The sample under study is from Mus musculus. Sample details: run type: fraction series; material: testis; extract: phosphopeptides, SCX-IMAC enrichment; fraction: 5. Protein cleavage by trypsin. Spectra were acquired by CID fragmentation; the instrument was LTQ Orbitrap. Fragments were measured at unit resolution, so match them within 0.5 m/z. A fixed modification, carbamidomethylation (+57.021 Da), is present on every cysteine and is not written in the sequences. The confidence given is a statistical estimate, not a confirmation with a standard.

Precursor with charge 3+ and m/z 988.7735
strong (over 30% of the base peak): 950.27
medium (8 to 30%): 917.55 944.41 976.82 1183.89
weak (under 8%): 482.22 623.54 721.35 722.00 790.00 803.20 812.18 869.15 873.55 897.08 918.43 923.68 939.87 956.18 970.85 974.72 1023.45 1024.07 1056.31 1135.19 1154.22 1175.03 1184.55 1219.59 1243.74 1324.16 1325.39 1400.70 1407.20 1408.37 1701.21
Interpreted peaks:
m/z 623.54: y11^2
m/z 721.35: y13^2
m/z 812.18: y14^2
m/z 897.08: y16^2
m/z 1183.89: y21^2
m/z 950.27: b17-H2O^2
m/z 1243.74: b22-H2O^2
m/z 956.18: parent-H3PO4^3
Leading candidate: ETES(ph)APGS(ph)PRAVT(ph)PVPTKTEEVSNLK
P(correct): 0.40
Lower-ranked matches: ET(ph)ESAPGS(ph)PRAVT(ph)PVPTKTEEVSNLK (prob. 0.25); something unlisted (prob. 0.35)
The peaks do not settle the modification site.
Neutral mass: 2963.299 Da